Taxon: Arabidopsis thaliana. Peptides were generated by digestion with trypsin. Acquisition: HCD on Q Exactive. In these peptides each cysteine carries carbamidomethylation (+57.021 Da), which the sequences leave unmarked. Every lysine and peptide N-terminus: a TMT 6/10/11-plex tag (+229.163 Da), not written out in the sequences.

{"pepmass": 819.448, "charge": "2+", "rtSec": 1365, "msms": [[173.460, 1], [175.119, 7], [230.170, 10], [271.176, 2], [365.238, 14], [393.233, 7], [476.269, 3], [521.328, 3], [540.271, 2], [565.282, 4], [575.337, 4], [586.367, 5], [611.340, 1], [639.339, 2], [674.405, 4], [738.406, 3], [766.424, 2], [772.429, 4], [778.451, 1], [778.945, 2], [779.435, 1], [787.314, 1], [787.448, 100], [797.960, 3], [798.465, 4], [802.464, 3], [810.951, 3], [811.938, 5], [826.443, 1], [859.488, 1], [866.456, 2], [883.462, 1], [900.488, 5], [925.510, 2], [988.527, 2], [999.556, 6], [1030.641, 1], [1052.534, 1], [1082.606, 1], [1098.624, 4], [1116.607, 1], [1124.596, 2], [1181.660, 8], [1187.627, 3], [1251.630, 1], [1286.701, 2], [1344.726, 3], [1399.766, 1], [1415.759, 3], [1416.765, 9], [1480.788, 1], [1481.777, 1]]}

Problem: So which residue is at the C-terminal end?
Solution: The residue is arginine (R).

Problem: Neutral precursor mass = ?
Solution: Neutral mass = 2 × (m/z − 1.00728) = 1636.881 Da.

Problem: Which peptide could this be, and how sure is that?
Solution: YM[+15.9949]VVQGEAGAVIR
Estimated probability: 99%

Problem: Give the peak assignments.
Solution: 787.448 [prec-CH4SO++], 365.238 [a1], 230.170 [whole tag], 1181.660 [y12-CH4SO], 175.119 [y1], 393.233 [b1], 999.556 [y10], 586.367 [y6], 900.488 [y9], 772.429 [y8], 1098.624 [y11], 674.405 [b4-CH4SO], 575.337 [b3-CH4SO], 476.269 [b2-CH4SO], 738.406 [b4], 802.464 [b5-CH4SO], 1187.627 [b10-CH4SO], 988.527 [b7-CH4SO], 540.271 [b2], 271.176 [y2-NH3], 1286.701 [b11-CH4SO], 639.339 [b3], 866.456 [b5], 1251.630 [b10], 883.462 [y9-NH3], 859.488 [b6-CH4SO], 1052.534 [b7], 611.340 [a3]

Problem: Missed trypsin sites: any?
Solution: No site was missed.

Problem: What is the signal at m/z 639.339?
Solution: The annotation at m/z 639.339 is b3, which stands for the first 3 residues (YMV), charge 1+.

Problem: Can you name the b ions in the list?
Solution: b1, b2, b3, b4, b5, b7 and b10.